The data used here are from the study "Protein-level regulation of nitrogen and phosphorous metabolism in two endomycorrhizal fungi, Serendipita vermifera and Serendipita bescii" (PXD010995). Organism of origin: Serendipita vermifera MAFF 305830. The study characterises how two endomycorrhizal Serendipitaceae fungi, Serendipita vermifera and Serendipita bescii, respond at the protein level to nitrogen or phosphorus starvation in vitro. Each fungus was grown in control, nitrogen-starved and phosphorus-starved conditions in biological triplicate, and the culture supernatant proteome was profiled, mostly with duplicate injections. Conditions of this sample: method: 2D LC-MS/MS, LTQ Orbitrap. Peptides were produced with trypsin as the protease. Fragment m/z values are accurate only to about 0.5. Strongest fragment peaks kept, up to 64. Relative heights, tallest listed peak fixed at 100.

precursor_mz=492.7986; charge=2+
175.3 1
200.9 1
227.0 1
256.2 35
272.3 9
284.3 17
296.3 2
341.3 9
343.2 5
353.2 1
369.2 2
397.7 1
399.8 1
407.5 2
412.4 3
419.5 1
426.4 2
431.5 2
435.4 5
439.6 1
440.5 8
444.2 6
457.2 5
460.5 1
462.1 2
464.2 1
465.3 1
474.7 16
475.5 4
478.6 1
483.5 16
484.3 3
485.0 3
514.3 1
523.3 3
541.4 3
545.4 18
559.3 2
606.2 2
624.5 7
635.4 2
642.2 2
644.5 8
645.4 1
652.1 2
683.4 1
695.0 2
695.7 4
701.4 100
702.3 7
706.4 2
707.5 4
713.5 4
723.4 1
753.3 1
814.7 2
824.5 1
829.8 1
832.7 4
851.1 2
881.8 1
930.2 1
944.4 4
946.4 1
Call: [Carbamidomethyl]-ILGVTTAPR
Certainty: 0.85
Modifications: carbamidomethylation on the N-terminus; Molecular formula: C43H77N13O13; Backbone bonds with an ion: 7 of 8; Order not fixed by the main ion series: P8-R9
Explained peaks: a2 256.2; y2 272.3; b2 284.3; b3 341.3; y3 343.2; a4 412.4; y4-H2O 426.4; b4 440.5; y4 444.2; b5-H2O 523.3; b5 541.4; y5 545.4; b6-H2O 624.5; y6 644.5; y6 iso1 645.4; b7-H2O 695.7; y7 701.4; y7 iso1 702.3; b7 713.5; y8 814.7